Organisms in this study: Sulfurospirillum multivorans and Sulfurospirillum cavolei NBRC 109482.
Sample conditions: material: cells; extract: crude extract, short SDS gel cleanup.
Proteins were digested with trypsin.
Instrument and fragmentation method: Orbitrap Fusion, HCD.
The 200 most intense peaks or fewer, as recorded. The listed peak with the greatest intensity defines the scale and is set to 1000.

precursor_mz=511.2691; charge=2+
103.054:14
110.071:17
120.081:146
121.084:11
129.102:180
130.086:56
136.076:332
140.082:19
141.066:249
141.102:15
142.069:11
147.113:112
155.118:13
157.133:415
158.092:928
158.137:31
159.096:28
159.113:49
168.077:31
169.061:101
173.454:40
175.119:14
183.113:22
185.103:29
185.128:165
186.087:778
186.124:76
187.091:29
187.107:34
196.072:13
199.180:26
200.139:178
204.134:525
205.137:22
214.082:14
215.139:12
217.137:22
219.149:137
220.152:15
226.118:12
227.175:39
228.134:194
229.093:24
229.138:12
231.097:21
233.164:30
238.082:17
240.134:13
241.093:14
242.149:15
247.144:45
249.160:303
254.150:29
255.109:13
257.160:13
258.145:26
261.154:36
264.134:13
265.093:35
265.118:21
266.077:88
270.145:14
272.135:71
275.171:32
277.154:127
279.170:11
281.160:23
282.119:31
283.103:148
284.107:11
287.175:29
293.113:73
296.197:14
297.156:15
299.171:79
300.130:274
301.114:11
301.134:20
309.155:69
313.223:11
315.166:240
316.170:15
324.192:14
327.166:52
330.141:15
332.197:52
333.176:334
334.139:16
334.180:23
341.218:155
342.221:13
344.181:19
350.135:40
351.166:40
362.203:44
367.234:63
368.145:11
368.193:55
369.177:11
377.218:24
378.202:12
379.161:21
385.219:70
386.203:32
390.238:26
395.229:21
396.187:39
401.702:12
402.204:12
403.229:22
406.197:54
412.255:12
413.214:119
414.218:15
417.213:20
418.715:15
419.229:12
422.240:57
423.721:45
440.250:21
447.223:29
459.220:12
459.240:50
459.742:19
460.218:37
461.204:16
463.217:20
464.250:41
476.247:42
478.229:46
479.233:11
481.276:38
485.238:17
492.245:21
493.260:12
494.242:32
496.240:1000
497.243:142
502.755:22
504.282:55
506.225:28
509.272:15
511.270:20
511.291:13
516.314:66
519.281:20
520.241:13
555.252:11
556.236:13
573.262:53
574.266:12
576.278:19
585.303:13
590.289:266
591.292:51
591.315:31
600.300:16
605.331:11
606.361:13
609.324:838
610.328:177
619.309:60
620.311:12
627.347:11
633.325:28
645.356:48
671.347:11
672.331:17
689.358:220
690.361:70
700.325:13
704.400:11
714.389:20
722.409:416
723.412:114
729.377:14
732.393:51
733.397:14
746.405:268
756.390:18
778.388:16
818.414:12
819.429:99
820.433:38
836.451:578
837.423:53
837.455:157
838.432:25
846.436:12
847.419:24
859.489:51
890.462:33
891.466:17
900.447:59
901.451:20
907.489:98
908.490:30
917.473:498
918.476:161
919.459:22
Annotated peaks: 147.113: y1, 204.134: y2, 333.176: y3, 496.240: y4, 609.324: y5, 722.409: y6, 836.451: y7, 907.489: y8, 186.087: b2, 300.130: b3, 413.214: b4, 689.358: b6, 129.102: y1-H2O, 130.086: y1-NH3, 186.124: y2-H2O, 187.107: y2-NH3, 315.166: y3-H2O, 478.229: y4-H2O, 591.315: y5-H2O, 704.400: y6-H2O, 819.429: y7-NH3, 890.462: y8-NH3, 168.077: b2-H2O, 169.061: b2-NH3, 282.119: b3-H2O, 283.103: b3-NH3, 396.187: b4-NH3, 509.272: b5-NH3, 671.347: b6-H2O, 672.331: b6-NH3, 158.092: a2, 272.135: a3, 385.219: a4, 502.755: parent-NH3²⁺, 511.270: parent²⁺, 199.180: internal-II-CO, 200.139: internal-NI-CO, 227.175: internal-II, 228.134: internal-NI, 249.160: internal-IY-CO, 265.118: internal-YE-CO, 277.154: internal-IY, 293.113: internal-YE, 299.171: internal-ANI, 341.218: internal-NII, 350.135: internal-YEG, 390.238: internal-IIY, 406.197: internal-IYE, 412.255: internal-ANII, 463.217: internal-IYEG, 504.282: internal-NIIY, 519.281: internal-IIYE, 136.076: imm Y, 159.096: a2 M+1, 187.091: b2 M+1, 205.137: y2 M+1, 229.138: internal-NI M+1, 284.107: b3-NH3 M+1, 301.134: b3 M+1, 316.170: y3-H2O M+1, 334.180: y3 M+1, 342.221: internal-NII M+1, 414.218: b4 M+1, 479.233: y4-H2O M+1, 497.243: y4 M+1, 610.328: y5 M+1, 690.361: b6 M+1, 723.412: y6 M+1, 820.433: y7-NH3 M+1, 837.455: y7 M+1, 891.466: y8-NH3 M+1, 908.490: y8 M+1
Possible peptides: {"NANIIYEGK": "confident"}
Modifications: none
Molecular formula: C45H72N12O15
Precursor error: -0.4 ppm
Cleavages seen: 8 of 8
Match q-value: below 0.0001
Order taken from the database: none
Another precursor seems to contribute: ALFVNNTNK/2 at m/z 510.78, with 185.128: b2, 261.154: y2, 332.197: b3, 362.203: y3, 476.247: y4, 590.289: y5